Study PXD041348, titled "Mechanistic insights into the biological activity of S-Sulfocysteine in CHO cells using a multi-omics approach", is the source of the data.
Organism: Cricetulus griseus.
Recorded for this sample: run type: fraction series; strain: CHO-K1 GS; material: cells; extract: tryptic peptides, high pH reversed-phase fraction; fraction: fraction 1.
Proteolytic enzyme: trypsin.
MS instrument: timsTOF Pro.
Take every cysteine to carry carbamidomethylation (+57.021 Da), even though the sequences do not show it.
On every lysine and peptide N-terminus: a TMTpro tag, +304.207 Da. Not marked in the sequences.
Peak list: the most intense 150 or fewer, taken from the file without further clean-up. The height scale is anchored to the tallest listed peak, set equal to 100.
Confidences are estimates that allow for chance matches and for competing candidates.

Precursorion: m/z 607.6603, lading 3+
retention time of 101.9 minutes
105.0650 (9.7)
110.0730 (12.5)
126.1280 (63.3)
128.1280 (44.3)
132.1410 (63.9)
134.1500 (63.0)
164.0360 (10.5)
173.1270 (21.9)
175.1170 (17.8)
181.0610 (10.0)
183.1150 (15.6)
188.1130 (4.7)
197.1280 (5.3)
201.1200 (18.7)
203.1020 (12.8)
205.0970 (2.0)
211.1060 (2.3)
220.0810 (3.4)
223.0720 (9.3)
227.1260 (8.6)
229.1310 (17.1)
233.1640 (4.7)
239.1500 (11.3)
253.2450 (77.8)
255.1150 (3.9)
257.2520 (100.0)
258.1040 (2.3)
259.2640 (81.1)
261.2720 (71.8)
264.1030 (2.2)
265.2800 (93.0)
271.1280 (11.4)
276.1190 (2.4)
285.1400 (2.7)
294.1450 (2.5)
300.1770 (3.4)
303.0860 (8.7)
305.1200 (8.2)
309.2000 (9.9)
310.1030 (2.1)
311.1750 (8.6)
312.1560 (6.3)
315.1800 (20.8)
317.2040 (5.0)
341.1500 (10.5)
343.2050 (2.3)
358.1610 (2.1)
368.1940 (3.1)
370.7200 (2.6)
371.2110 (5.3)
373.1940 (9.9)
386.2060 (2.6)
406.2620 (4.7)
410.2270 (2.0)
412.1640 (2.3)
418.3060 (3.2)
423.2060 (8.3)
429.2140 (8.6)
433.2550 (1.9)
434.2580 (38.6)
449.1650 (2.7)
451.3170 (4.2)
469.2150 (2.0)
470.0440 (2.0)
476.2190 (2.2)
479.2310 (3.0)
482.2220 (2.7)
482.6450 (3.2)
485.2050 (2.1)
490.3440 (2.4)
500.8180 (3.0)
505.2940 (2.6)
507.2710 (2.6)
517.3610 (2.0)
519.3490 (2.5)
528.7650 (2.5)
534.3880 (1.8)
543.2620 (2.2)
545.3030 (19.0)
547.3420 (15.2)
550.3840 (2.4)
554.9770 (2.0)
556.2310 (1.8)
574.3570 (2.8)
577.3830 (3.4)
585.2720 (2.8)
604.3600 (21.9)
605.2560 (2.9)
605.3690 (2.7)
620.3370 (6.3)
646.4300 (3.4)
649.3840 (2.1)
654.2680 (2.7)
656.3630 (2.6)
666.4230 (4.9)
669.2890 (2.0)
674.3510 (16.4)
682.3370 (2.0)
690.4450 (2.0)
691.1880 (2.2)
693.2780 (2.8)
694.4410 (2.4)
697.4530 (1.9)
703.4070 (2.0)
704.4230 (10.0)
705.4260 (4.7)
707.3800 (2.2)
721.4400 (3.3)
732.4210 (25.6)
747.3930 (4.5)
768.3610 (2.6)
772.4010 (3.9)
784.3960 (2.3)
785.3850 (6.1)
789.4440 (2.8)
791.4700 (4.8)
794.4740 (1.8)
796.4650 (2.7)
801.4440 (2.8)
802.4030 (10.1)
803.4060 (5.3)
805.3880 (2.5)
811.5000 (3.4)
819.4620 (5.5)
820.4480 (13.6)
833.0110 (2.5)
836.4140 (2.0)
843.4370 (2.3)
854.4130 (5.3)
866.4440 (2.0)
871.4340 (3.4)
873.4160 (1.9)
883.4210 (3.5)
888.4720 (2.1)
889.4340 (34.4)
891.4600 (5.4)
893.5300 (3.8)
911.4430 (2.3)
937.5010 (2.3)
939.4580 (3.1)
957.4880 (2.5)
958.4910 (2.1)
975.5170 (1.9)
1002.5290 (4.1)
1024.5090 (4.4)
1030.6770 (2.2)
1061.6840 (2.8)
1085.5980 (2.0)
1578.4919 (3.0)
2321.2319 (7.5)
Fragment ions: 126.1280 [tag reporter] | 128.1280 [tag reporter] | 132.1410 [tag reporter] | 134.1500 [tag reporter] | 175.1170 [y1] | 229.1310 [y2-NH3] | 358.1610 [internal EVE] | 386.2060 [internal LGQS] | 406.2620 [a1] | 429.2140 [y4-NH3] | 434.2580 [b1] | 519.3490 [a2] | 545.3030 [y5] | 547.3420 [b2] | 604.3600 [b3] | 605.3690 [b3 13C] | 674.3510 [y6] | 704.4230 [a4] | 705.4260 [a4 13C] | 732.4210 [b4] | 784.3960 [y7-H2O] | 785.3850 [y7-NH3] | 801.4440 [b5-H2O] | 802.4030 [y7] | 803.4060 [y7 13C] | 819.4620 [b5] | 871.4340 [y8-H2O] | 889.4340 [y8] | 1002.5290 [y9]
Putative peptide: ELGQSLSQEVEAAR
Conf.: 99%
Formula: C70[13C]7H130N20[15N]2O28; Precursor error: -0.5 ppm; Share of listed intensity explained: 35%; Backbone bonds with an ion: 10 of 13; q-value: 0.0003; Measured neutral mass: 1819.959 Da